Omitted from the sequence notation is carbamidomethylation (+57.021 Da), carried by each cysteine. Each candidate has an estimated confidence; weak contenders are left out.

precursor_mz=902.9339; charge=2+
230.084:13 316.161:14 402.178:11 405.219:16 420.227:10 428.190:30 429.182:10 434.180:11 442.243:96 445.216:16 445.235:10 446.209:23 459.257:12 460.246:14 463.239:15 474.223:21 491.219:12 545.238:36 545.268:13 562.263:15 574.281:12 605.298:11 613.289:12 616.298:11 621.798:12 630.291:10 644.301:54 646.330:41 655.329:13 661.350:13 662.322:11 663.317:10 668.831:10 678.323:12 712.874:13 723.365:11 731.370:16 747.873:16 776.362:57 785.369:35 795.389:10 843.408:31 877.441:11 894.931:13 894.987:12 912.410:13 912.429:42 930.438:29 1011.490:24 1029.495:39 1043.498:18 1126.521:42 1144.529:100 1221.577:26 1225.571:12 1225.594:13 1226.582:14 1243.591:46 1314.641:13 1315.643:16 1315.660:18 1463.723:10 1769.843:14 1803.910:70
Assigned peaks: 460.25 y4; 843.41 y7 +GYY; 930.44 y8 +S; 1029.50 y9 +V; 1144.53 y10 +D; 1243.59 y11 +V; 1314.64 y12 +A; 491.22 b5; 562.26 b6 +A; 776.36 b8 +VD; 442.24 y4-H2O; 605.30 y5-H2O; 912.43 y8-H2O; 1011.49 y9-H2O; 1126.52 y10-H2O; 1225.59 y11-H2O; 1226.58 y11-NH3; 613.29 y11-H2O++; 545.24 b6-NH3; 644.30 b7-NH3; 1315.64 y12 isotope
Assignment: AANSFAVDVSGYYTSPR
Conf.: fairly high, 90%
Could also be: nothing close
Chemical formula: C80H117N21O27
Calculated mass: 1803.8428 Da
Share of listed intensity explained: 51%
Bond coverage: 7 of 16
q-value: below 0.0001
Source protein: Type IX secretion system protein PorV domain-containing protein (D1631_08170, A0A3M7LDE2)
Position in protein: 184-200
Measured neutral mass: 1803.853 Da
Order not shown by the fragments: A1-F5, G11-Y13, T14-R17

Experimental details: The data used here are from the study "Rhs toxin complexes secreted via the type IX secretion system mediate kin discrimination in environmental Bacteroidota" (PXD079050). Organism(s): Chryseobacterium nematophagum. Experimental condition: material: culture supernatant (secreted proteins); genotype: wild type; time: overnight culture; extract: TCA precipitation. The protein sample was treated with trypsin for digestion. Tandem mass spectra were obtained on timsTOF HT.